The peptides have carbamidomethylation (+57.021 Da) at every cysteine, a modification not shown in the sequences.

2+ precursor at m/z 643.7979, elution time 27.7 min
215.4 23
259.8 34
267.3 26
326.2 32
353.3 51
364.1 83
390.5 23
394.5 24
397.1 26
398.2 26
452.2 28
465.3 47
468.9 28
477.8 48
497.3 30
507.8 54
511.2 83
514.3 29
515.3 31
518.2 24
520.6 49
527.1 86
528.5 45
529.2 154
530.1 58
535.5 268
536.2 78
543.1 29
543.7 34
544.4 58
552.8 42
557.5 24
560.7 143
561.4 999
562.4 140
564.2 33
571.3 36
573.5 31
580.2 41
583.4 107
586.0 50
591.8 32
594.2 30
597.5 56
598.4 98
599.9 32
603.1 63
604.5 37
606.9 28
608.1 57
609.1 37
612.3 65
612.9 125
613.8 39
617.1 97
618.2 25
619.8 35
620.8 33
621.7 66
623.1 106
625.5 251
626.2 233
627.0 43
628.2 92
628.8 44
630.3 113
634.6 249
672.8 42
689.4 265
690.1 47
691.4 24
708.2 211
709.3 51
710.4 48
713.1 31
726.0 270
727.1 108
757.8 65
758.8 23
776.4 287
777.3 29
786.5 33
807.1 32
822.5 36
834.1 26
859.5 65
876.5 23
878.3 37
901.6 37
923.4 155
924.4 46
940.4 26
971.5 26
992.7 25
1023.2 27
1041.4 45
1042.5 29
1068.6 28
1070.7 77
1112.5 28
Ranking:
#1 TDFFSQPAM[+15.9949]AR [confident]
Modified residues: oxidation on M9; Backbone bonds with an ion: 6 of 10; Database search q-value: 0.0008; Source protein: Nuclear migration protein nudC (Tb07.5F10.150, Q57UQ9); Protein positions: 36-46; Organism: Trypanosoma brucei; Order not fixed by the main ion series: T1-F3, P7-M9
Interpreted peaks:
ion	m/z
y5	561.4
y6	689.4
y7	776.4
y8	923.4
b3	364.1
b4	511.2
b5	598.4
b9	1041.4
b10	1112.5
b5-H2O	580.2
b6-H2O	708.2
b8-H2O	876.5
p-H2O 2+	634.6
y5 iso1	562.4
y7 iso1	777.3
y8 iso1	924.4
b9 iso1	1042.5

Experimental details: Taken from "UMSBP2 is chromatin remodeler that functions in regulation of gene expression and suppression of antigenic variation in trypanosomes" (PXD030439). Taxonomy: Trypanosoma brucei. The sample: material: cell lysate; treatment: affinity pull-down with TbUMSBP2 bait; extract: high-salt eluate, SDS-PAGE gel band, tryptic digest. enzyme=trypsin. Acquisition details: instrument LTQ Orbitrap, fragmentation CID. The fragment scans are low resolution (about ±0.5 m/z).